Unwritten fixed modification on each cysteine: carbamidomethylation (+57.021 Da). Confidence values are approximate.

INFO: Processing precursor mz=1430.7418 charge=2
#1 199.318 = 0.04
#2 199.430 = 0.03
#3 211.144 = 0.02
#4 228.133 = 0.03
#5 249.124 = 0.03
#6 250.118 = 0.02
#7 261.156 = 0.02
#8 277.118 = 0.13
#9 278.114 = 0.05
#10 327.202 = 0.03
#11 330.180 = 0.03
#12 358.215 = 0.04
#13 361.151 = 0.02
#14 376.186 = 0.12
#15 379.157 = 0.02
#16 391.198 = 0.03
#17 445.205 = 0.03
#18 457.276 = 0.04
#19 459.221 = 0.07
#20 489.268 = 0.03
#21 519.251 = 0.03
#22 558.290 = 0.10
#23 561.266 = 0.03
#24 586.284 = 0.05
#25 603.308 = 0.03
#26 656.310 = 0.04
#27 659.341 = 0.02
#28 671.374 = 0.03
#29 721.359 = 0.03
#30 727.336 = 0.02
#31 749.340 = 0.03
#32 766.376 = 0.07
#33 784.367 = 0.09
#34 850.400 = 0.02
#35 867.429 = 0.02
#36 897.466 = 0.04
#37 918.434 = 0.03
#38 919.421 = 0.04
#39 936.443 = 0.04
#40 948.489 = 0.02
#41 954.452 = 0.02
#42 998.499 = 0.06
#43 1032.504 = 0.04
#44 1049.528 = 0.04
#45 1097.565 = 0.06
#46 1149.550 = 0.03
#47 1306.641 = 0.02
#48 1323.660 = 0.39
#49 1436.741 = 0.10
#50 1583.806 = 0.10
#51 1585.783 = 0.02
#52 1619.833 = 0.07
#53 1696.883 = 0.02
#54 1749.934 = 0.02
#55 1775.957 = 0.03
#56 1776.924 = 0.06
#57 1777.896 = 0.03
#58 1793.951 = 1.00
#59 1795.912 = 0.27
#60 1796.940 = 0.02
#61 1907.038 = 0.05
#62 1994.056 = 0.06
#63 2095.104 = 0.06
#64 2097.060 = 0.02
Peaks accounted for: 391.198 is y3 +TDR | 519.251 is y4 +Q | 656.310 is y5 +H | 727.336 is y6 +A | 784.367 is y7 +G | 998.499 is y9 +TI | 1097.565 is y10 +V | 1323.660 is y12 +PE | 1436.741 is y13 +L | 1583.806 is y14 +F | 1696.883 is y15 +I | 1793.951 is y16 +P | 1907.038 is y17 +I | 1994.056 is y18 +S | 2095.104 is y19 +T | 277.118 is b2 +FE | 376.186 is b3 +V | 489.268 is b4 +L | 603.308 is b5 +N | 766.376 is b6 +Y | 867.429 is b7 +T | 954.452 is b8 +S | 1306.641 is y12-NH3 | 1775.957 is y16-H2O | 1776.924 is y16-NH3 | 586.284 is b5-NH3 | 749.340 is b6-NH3 | 850.400 is b7-NH3 | 936.443 is b8-H2O | 1049.528 is b9-H2O | 249.124 is a2 | 211.144 is internal-IP | 228.133 is internal-LN | 250.118 is internal-NY-CO | 278.114 is internal-NY | 327.202 is internal-VLN | 361.151 is internal-NYT-H2O | 379.157 is internal-NYT
Proposed sequence: FEVLNYTSIPIFLPEVTIGAHQTDR, 0.99
Modified residues: none
Molecular formula: C132H202N32O39
Theoretical neutral mass: 2859.4807 Da
Share of listed intensity explained: 73%
Backbone bonds with an ion: 19 of 24
Protein match: NADH dehydrogenase [ubiquinone] 1 alpha subcomplex subunit 10, mitochondrial (NDUFA10, O95299)
Protein positions: 302-326
Organism: Homo sapiens
Measured neutral mass: 2859.469 Da
Stretches of unproven order: F1-E2, P14-E15, T17-I18, T23-R25

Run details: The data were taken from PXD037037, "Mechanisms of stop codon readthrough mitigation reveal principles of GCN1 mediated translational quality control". The study's record names Caenorhabditis elegans and Homo sapiens. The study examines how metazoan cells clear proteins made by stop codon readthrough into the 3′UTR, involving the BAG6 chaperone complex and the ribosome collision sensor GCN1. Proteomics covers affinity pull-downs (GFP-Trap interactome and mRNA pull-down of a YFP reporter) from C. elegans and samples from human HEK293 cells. Protease used: trypsin. Acquisition details: instrument Q Exactive HF, fragmentation HCD.